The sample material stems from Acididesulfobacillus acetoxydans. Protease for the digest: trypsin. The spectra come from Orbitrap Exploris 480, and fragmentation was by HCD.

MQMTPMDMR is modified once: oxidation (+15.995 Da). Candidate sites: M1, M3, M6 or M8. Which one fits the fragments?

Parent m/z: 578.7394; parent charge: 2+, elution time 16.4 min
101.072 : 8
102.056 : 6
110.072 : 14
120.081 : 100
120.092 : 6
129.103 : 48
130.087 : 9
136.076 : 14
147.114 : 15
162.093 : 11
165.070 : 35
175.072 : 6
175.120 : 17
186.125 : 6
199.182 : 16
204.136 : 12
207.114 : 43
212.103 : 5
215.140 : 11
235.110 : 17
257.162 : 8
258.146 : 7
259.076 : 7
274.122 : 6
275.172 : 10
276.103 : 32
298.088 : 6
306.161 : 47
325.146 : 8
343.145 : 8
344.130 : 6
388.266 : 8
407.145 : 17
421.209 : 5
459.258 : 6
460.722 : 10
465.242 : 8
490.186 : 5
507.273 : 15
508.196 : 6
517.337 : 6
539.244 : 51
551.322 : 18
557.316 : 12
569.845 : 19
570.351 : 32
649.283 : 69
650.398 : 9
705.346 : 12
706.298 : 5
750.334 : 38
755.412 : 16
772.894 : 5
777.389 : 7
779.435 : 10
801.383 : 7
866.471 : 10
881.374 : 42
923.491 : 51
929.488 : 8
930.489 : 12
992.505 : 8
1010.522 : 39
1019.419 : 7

The location is M1: M(ox)QMTPMDMR. b2 at 276.103 and y7 at 881.374: consistent with M1, not with M3. y5 at 649.283, y6 at 750.334 and y7 at 881.374 will fit M1 but will not fit M6. The observation of y2 at 306.161, y5 at 649.283 and y7 at 881.374 is consistent with M1 and inconsistent with M8.

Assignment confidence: confident
Peaks accounted for: immonium Q = 101.072 | y1 = 175.120 | b2-CH4SO = 212.103 | b2-NH3 = 259.076 | b2 = 276.103 | y2 = 306.161 | y5(2+) = 325.146 | b3-CH4SO = 343.145 | int PMD = 344.130 | b3 = 407.145 | b4-H2O = 490.186 | b4 = 508.196 | y5 = 649.283 | y6 = 750.334 | y7 = 881.374
Probable second peptide in the scan: FSGSEVYIQK, 2+, precursor 579.30. Ions: y1 = 147.114 | b2 = 235.110 | y2 = 275.172 | y4 = 551.322 | y6 = 779.435 | y7 = 866.471 | y8 = 923.491 | y9 = 1010.522